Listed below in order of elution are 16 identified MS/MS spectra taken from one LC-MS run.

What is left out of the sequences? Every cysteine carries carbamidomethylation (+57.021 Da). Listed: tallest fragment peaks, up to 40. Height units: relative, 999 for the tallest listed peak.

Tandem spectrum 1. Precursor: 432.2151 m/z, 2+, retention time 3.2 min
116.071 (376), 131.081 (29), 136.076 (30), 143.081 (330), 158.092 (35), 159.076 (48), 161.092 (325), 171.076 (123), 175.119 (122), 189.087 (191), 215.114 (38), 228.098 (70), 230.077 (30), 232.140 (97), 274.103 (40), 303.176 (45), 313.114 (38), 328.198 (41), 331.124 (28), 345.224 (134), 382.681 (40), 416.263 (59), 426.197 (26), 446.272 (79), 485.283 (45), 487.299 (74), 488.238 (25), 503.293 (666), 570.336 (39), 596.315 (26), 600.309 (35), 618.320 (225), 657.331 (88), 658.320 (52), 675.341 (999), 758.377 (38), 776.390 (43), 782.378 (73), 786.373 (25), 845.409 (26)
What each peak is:
y1 +R	175.119
y2 +G	232.140
y3 +L	345.224
y4 +T	446.272
y5 +G	503.293
y6 +D	618.320
y7 +G	675.341
y8 +T	776.390
b2 +ST	189.087
y1-NH3	158.092
y2-NH3	215.114
y3-NH3	328.198
y5-H2O	485.283
y6-H2O	600.309
y7-H2O	657.331
y7-NH3	658.320
y8-H2O	758.377
b2-H2O	171.076
b3-H2O	228.098
a2	161.092
int TG-CO	131.081
int TG	159.076
int GDG	230.077
int TGD	274.103
int TGDG	331.124
Possible identities: {"STGDGTLGR": 0.99}
Precursor mass error: +1.4 ppm
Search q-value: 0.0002
Observed mass: 862.416 Da

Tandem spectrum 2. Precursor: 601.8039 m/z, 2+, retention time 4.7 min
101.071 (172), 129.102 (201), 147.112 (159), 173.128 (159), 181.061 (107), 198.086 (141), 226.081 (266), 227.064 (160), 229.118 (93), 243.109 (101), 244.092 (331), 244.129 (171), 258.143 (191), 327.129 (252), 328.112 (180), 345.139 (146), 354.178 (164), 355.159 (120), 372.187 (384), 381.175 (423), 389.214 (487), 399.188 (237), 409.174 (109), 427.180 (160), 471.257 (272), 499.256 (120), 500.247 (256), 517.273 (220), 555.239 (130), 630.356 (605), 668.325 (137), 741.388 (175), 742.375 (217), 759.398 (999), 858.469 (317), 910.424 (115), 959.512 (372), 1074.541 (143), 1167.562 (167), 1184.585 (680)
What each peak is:
y1 +K	147.112
y3 +NQ	389.214
y4 +Q	517.273
y5 +L	630.356
y6 +E	759.398
y7 +V	858.469
y8 +T	959.512
y9 +D	1074.541
b2 +QD	244.092
b3 +T	345.139
y1-H2O	129.102
y2-NH3	258.143
y3-NH3	372.187
y4-NH3	500.247
y6-H2O	741.388
y6-NH3	742.375
y8-H2O^2	471.257
b2-H2O	226.081
b2-NH3	227.064
b3-H2O	327.129
b3-NH3	328.112
b4-NH3	427.180
b5-H2O	555.239
b6-H2O	668.325
b8-H2O	910.424
a1	101.071
int VE	229.118
int QN	243.109
Possible identities: {"QDTVELQNQK": 0.99}
Precursor mass error: -0.5 ppm
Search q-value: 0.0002
Observed mass: 1201.593 Da

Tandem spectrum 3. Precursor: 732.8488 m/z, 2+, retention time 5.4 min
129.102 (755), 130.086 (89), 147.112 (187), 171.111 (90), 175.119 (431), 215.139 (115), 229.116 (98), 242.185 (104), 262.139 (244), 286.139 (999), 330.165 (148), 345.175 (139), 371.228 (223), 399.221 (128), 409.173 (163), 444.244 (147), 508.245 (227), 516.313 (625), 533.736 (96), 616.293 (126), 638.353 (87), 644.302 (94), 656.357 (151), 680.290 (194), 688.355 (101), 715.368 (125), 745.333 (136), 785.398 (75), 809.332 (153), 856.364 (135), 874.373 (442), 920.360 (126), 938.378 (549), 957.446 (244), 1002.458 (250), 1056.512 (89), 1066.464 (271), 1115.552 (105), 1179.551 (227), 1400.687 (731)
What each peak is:
y1 +K	147.112
y2 +D	262.139
y3 +M(ox)	409.173
y4 +V	508.245
y6 +GD	680.290
y7 +E	809.332
y8 +E	938.378
y9 +K	1066.464
y9^2	533.736
y10 +L	1179.551
b2 +LG	171.111
b3 +D	286.139
b4 +L	399.221
b6 +KE	656.357
b7 +E	785.398
b9 +GD	957.446
b10 +V	1056.512
y1-H2O	129.102
y1-NH3	130.086
y3-CH4SO	345.175
y4-CH4SO	444.244
y6-CH4SO	616.293
y7-CH4SO	745.333
y8-CH4SO	874.373
y8-H2O	920.360
y10-CH4SO	1115.552
b6-H2O	638.353
a4	371.228
int DL	229.116
int LK	242.185
Possible identities: {"LGDLKEEGDVM(ox)DK": 0.99}
Precursor mass error: +1.1 ppm
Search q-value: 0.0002
Observed mass: 1463.683 Da

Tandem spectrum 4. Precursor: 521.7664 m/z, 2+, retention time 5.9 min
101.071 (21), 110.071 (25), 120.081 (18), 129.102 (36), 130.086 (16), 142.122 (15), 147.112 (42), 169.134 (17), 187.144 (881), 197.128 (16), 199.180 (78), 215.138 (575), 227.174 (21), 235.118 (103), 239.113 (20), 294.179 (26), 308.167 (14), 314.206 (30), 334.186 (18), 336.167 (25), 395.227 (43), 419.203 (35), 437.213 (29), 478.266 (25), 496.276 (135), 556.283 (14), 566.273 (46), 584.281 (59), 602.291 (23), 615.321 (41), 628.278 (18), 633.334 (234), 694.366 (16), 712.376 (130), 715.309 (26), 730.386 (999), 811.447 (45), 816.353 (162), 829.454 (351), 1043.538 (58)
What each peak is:
y1 +K	147.112
y5	628.278
y6 +S	715.309
y7 +T	816.353
b2 +LL	227.174
y1-H2O	129.102
y1-NH3	130.086
a2	199.180
Possible identities: {"LLTSTCGYK": 0.90}
Precursor mass error: +1.7 ppm
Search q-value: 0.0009
Observed mass: 1041.518 Da

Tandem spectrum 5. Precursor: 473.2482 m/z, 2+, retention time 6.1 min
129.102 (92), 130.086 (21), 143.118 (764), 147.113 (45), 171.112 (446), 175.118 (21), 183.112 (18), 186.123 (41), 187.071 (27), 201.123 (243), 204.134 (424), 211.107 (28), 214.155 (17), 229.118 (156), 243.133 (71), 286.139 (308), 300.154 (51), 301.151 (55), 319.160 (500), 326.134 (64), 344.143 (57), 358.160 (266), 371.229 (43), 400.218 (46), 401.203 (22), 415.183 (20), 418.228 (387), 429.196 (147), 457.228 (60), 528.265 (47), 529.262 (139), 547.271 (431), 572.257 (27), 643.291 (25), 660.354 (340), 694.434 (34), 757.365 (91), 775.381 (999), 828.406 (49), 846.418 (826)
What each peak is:
y1 +K	147.113
y4 +DGV	418.228
y6 +EL	660.354
y7 +D	775.381
b2 +GL	171.112
b3 +D	286.139
b4 +E	415.183
b5 +L	528.265
b6 +D	643.291
y1-H2O	129.102
y1-NH3	130.086
y4-H2O	400.218
y4-NH3	401.203
y7-H2O	757.365
a2	143.118
int LD-CO	201.123
int LD	229.118
int EL	243.133
int LDE	358.160
Possible identities: {"GLDELDGVK": 0.98}
Precursor mass error: +0.4 ppm
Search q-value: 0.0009
Observed mass: 944.482 Da

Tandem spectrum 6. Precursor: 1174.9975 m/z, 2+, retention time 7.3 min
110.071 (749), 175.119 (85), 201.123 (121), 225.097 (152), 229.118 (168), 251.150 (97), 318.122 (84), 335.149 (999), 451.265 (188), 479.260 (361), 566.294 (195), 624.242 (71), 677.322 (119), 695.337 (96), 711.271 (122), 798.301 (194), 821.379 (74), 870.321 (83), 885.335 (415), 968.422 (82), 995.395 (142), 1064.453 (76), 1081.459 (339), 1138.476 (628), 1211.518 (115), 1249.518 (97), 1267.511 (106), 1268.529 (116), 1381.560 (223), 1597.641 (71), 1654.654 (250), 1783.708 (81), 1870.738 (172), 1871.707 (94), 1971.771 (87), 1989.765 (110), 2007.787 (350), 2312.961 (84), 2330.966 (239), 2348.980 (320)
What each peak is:
y1 +R	175.119
y2 +C	335.149
y5 +SSD	624.242
y6 +S	711.271
y7 +S	798.301
y8 +S	885.335
y10 +PV	1081.459
y11 +G	1138.476
y12 +E	1267.511
y13 +N	1381.560
y15 +SE	1597.641
y16 +G	1654.654
y17 +E	1783.708
y18 +S	1870.738
y19 +H	2007.787
b2 +DL	229.118
b4 +LH	479.260
b5 +S	566.294
b6 +E	695.337
b9 +GSE	968.422
b11 +NE	1211.518
b12 +G	1268.529
y2-NH3	318.122
y12-H2O	1249.518
y19-H2O	1989.765
y19-H2O^2	995.395
b6-H2O	677.322
b8-H2O	821.379
b10-H2O	1064.453
a2	201.123
a4	451.265
parent	2348.980
int HS	225.097
int LH	251.150
imm. H	110.071
Possible identities: {"DLLHSEGSENEGPVSSSSSDCR": 0.99}
Precursor mass error: -0.8 ppm
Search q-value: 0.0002
Observed mass: 2347.980 Da

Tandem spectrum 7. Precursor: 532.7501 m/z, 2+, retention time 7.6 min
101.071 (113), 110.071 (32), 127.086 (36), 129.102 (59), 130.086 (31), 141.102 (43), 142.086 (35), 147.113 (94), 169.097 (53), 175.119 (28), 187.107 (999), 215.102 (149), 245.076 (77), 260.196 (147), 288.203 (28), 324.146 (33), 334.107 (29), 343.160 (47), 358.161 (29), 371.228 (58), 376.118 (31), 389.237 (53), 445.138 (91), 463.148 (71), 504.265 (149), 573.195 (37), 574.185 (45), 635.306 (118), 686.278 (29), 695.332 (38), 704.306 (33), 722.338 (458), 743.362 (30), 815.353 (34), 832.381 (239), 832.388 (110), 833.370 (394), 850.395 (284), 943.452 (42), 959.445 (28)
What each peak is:
y1 +K	147.113
y2 +L	260.196
y3 +E	389.237
y4 +D	504.265
y5 +M	635.306
y6 +S	722.338
y7 +Q	850.395
b2 +DV	215.102
b3 +Q	343.160
y1-H2O	129.102
y1-NH3	130.086
y3-H2O	371.228
y7-H2O	832.388
y7-NH3	833.370
a2	187.107
int DE	245.076
int SMD	334.107
int DEL	358.161
int MDE	376.118
int SMDE	463.148
imm. Q	101.071
Possible identities: {"DVQSMDELK": 0.99}
Precursor mass error: +0.1 ppm
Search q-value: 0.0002
Observed mass: 1063.486 Da

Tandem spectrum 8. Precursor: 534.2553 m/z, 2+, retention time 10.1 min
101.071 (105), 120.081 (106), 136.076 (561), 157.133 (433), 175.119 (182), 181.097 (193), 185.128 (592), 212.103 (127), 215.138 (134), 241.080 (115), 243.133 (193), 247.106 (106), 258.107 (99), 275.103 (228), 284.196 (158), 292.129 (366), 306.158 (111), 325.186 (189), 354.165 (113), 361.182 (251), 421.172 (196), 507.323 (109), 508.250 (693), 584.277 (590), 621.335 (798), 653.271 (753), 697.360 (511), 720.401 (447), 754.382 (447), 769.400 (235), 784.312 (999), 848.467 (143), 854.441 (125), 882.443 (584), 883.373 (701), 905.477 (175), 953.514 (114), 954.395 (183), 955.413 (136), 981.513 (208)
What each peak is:
y1 +R	175.119
y2 +M	306.158
y5 +SME	653.271
y6 +M	784.312
y7 +V	883.373
b2 +LA	185.128
b3 +V	284.196
a2	157.133
Possible identities: {"LAVMSMEMR": 0.99}
Precursor mass error: -1.2 ppm
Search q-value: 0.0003
Observed mass: 1066.496 Da

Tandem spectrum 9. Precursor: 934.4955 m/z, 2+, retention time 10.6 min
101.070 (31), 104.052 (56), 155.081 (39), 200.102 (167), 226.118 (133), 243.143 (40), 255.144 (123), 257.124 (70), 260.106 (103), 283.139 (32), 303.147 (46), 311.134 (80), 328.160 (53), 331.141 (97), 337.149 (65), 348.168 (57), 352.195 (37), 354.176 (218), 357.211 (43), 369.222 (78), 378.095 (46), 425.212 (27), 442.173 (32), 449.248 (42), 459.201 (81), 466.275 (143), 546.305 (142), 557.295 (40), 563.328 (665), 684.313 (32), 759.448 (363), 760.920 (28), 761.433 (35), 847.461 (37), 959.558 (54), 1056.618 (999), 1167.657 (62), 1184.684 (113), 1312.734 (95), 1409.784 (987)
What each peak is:
y3 +PPR	369.222
y4 +P	466.275
y5 +P	563.328
y7 +PV	759.448
y9 +SL	959.558
y10 +P	1056.618
y11 +Q	1184.684
y12 +Q	1312.734
y13 +P	1409.784
b3 +AGA	200.102
b4 +M	331.141
b5 +Q	459.201
b7 +PQ	684.313
y2-NH3	255.144
y3-NH3	352.195
y4-NH3	449.248
y5-NH3	546.305
y11-NH3	1167.657
b5-NH3	442.173
a2	101.070
a4	303.147
int QP	226.118
int QQ	257.124
int MQ	260.106
int QPQ	354.176
imm. M	104.052
Possible identities: {"AGAMQPQQPSLPVPPPPR": 0.99}
Precursor mass error: -0.5 ppm
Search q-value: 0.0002
Observed mass: 1866.976 Da

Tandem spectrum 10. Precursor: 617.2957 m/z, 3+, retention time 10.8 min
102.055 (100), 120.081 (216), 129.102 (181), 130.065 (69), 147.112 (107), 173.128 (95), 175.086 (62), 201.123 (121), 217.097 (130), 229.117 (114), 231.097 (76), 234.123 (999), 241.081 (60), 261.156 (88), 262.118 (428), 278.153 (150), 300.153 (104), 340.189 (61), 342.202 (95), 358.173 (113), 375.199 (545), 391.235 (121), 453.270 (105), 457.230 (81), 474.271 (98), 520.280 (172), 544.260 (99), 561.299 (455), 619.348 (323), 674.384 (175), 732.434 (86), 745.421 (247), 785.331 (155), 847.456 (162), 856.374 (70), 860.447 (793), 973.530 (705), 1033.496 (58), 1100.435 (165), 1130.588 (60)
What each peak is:
y1 +K	147.112
y2 +M	278.153
y3 +I	391.235
y4 +E	520.280
y5 +V	619.348
y6 +I	732.434
y7 +D	847.456
y1-H2O	129.102
b2-H2O	241.081
b7-H2O	785.331
b8-H2O	856.374
b10-H2O	1100.435
a1	102.055
a2	231.097
int IVE	342.202
int EDIV	457.230
Possible identities: {"EEATKEDAEDIVEIMK": 0.90}
Precursor mass error: -0.5 ppm
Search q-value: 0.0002
Observed mass: 1848.865 Da

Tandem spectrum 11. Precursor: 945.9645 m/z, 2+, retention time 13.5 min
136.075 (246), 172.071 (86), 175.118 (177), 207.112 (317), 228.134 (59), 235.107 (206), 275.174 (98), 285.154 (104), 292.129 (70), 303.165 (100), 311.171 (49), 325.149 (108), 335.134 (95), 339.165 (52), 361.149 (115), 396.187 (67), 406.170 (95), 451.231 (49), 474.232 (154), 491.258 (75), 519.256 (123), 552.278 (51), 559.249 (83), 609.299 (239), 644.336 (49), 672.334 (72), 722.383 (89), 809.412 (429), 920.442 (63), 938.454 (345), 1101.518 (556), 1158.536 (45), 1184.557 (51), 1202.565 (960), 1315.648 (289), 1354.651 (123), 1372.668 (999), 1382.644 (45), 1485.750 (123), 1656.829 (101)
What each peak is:
y1 +R	175.118
y3 +FE	451.231
y4 +T	552.278
y5 +G	609.299
y6 +L	722.383
y7 +S	809.412
y8 +E	938.454
y9 +Y	1101.518
y10 +T	1202.565
y11 +L	1315.648
y12 +G	1372.668
y13 +L	1485.750
y15 +GN	1656.829
b2 +AY	235.107
b3 +G	292.129
b4 +N	406.170
b5 +L	519.256
y8-H2O	920.442
y10-H2O	1184.557
y12-H2O	1354.651
b6-NH3	559.249
b7-NH3	672.334
a2	207.112
a5	491.258
int GN	172.071
int NL	228.134
int GNL	285.154
int YGN	335.134
imm. Y	136.075
Possible identities: {"AYGNLGLTYESLGTFER": 0.99}
Precursor mass error: -0.8 ppm
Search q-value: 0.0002
Observed mass: 1889.914 Da

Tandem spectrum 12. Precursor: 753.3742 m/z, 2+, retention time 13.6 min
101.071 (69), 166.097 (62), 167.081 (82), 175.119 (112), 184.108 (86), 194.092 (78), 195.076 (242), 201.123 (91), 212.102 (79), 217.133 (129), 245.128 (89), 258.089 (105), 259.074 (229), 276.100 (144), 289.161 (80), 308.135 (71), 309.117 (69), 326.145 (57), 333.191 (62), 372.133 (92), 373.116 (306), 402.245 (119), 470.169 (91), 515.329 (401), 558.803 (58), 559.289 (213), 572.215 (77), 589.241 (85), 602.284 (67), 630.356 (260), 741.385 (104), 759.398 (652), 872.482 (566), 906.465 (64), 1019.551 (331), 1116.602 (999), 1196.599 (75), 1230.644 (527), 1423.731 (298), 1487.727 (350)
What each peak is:
y1 +R	175.119
y2 +N	289.161
y3 +L	402.245
y4 +I	515.329
y5 +D	630.356
y6 +E	759.398
y7 +I	872.482
y8 +F	1019.551
y9 +P	1116.602
y9^2	558.803
y10 +N	1230.644
b2 +QM(ox)	276.100
y6-H2O	741.385
b2-CH4SO	212.102
b2-H2O	258.089
b2-NH3	259.074
b3-CH4SO	326.145
b3-H2O	372.133
b3-NH3	373.116
b4-NH3	470.169
a1	101.071
int PF-CO	217.133
int PF	245.128
int PFIED	602.284
Possible identities: {"QM(ox)NPFIEDILNR": 0.99}
Precursor mass error: -0.4 ppm
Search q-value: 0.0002
Observed mass: 1504.734 Da

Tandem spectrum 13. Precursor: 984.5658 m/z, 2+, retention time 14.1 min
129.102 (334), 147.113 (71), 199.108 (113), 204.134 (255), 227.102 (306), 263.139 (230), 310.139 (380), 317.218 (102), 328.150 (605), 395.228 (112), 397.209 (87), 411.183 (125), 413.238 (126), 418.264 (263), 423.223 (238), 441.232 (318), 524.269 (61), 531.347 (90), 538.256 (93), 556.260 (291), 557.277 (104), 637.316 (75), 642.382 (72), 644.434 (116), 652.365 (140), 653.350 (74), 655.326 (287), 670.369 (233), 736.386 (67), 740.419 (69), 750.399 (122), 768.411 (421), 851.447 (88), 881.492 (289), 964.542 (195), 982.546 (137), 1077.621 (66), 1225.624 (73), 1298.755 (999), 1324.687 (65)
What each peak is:
y1 +K	147.113
y2 +G	204.134
y3 +L	317.218
y4 +T	418.264
y5 +I	531.347
y6 +L	644.434
y12	1298.755
b6	670.369
b11	1225.624
b12 +V	1324.687
y1-H2O	129.102
b6-H2O	652.365
b6-NH3	653.350
b7-NH3	750.399
b9-NH3	964.542
a6	642.382
int TPE-H2O	310.139
int TPE	328.150
int PETI	441.232
int PLTED	556.260
int PLTEDV	655.326
Possible identities: {"KTPETIPLTEDVLITLGK": 0.90}
Precursor mass error: -1.0 ppm
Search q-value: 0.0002
Observed mass: 1967.117 Da

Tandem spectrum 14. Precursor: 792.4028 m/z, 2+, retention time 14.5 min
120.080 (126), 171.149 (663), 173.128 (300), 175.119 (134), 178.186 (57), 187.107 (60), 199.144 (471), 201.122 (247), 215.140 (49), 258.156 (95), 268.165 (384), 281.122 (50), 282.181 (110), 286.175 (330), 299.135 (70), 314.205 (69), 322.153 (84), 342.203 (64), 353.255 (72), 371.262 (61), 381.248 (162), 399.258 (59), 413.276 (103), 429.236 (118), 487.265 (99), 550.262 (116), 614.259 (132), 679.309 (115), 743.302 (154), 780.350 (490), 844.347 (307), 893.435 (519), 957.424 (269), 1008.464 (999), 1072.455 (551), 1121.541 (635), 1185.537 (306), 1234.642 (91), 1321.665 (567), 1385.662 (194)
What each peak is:
y1 +R	175.119
y2 +M(ox)	322.153
y4 +YE	614.259
y5 +E	743.302
y6 +T	844.347
y7 +L	957.424
y8 +D	1072.455
y9 +L	1185.537
y11 +SL	1385.662
b2 +VV	199.144
b3 +S	286.175
b4 +L	399.258
y2-CH4SO	258.156
y4-CH4SO	550.262
y6-CH4SO	780.350
y7-CH4SO	893.435
y8-CH4SO	1008.464
y9-CH4SO	1121.541
y11-CH4SO	1321.665
b3-H2O	268.165
b4-H2O	381.248
a2	171.149
a4	371.262
int SL-CO	173.128
int VS	187.107
int SL	201.122
int LT	215.140
int SLL	314.205
int LLD	342.203
int VSLL	413.276
int SLLD	429.236
Possible identities: {"VVSLLDLTEYEM(ox)R": 0.99}
Precursor mass error: -0.1 ppm
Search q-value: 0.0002
Observed mass: 1582.791 Da

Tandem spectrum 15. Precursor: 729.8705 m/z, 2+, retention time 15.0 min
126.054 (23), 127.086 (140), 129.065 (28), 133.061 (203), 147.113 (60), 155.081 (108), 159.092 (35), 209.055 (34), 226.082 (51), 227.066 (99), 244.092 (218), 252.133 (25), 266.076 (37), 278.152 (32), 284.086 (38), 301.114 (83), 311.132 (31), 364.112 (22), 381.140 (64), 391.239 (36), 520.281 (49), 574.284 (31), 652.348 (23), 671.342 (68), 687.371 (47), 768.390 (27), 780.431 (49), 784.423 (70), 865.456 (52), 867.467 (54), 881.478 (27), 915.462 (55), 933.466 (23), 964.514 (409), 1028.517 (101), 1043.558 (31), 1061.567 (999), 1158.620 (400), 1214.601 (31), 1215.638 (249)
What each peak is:
y1 +K	147.113
y2 +M	278.152
y3 +L	391.239
y4 +E	520.281
y6 +FL	780.431
y7 +S	867.467
y8 +P	964.514
y9 +P	1061.567
y10 +P	1158.620
y11 +G	1215.638
b2 +DQ	244.092
b3 +G	301.114
y9-H2O	1043.558
b2-H2O	226.082
b2-NH3	227.066
b3-NH3	284.086
b4-NH3	381.140
int GP-CO	127.086
int GP	155.081
int GPP	252.133
int PSFLE	574.284
int PPSFLE	671.342
int PSFLEL	687.371
Possible identities: {"DQGPPPSFLELMK": 0.99}
Precursor mass error: +2.7 ppm
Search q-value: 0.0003
Observed mass: 1457.726 Da

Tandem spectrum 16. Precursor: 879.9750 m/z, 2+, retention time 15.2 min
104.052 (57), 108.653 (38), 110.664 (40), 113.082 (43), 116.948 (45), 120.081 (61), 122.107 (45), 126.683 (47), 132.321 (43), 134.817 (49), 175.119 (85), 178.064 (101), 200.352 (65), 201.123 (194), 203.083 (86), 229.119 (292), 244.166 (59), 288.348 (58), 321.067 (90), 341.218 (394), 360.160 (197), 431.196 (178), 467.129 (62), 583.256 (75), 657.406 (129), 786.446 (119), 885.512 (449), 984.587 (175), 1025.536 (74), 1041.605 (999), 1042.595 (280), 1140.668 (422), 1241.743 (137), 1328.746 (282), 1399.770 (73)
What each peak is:
y1 +R	175.119
y5	657.406
y6 +E	786.446
y7 +V	885.512
y8 +V	984.587
y9 +G	1041.605
y10 +V	1140.668
y11 +T	1241.743
y12 +S	1328.746
y13 +A	1399.770
b2 +DL	229.119
b3 +M	360.160
b4 +A	431.196
a2	201.123
int MA	203.083
imm. M	104.052
Possible identities: {"DLMASTVGVVEIQQLR": 0.99}
Precursor mass error: +0.5 ppm
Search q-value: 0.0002
Observed mass: 1757.935 Da

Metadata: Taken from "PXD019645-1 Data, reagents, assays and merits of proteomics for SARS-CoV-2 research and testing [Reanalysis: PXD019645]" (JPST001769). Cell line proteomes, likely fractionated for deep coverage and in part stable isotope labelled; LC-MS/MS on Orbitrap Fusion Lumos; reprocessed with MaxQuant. Protein digestion was performed with trypsin. Spectrometer: Orbitrap Fusion Lumos.